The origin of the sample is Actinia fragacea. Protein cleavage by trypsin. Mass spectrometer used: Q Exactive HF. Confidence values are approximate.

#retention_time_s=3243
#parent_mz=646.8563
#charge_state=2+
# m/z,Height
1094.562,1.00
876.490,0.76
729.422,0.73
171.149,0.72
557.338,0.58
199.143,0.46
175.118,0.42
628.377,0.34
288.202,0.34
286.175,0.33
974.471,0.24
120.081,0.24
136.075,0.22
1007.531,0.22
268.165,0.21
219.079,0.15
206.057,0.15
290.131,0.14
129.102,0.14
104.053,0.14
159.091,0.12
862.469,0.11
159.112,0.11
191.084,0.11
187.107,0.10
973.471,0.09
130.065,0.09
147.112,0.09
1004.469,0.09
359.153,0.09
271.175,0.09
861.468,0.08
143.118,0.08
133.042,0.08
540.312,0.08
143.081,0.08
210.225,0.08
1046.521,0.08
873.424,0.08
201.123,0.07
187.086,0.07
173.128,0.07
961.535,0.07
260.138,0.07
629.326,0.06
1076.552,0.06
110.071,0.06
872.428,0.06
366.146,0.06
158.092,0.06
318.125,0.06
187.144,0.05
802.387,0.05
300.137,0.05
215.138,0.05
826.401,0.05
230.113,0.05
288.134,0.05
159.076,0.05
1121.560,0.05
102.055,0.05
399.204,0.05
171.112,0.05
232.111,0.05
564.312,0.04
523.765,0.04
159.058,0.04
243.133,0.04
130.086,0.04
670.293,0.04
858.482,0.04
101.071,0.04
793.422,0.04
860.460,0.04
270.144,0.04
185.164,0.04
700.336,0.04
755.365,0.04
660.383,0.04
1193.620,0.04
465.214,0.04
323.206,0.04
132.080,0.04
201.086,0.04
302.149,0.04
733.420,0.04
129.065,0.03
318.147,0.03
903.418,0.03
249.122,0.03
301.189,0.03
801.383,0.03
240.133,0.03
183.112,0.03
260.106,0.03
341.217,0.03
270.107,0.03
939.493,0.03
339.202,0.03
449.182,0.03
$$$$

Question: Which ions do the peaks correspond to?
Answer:
175.118 → y1+
288.202 → y2+
557.338 → y5+
628.377 → y6+
729.422 → y7+
876.490 → y8+
1007.531 → y9+
1094.562 → y10+
1193.620 → y11+
199.143 → b2+
286.175 → b3+
158.092 → y1-NH3+
271.175 → y2-NH3+
540.312 → y5-NH3+
858.482 → y8-H2O+
1076.552 → y10-H2O+
268.165 → b3-H2O+
399.204 → b4-H2O+
171.149 → a2+
159.112 → VS-CO internal
187.107 → VS internal
191.084 → SM-CO internal
219.079 → SM internal
249.122 → FT internal
270.144 → TAP internal
300.137 → VSM-H2O internal
318.147 → VSM internal
366.146 → SMF internal
465.214 → VSMF internal
104.053 → Imm-M
120.081 → Imm-F

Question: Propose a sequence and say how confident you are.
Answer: VVSMFTAPTAIR [high]

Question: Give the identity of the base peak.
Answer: The peak at m/z 1094.562 comes from y10+, that is, the last 10 residues (SMFTAPTAIR), charge 1+.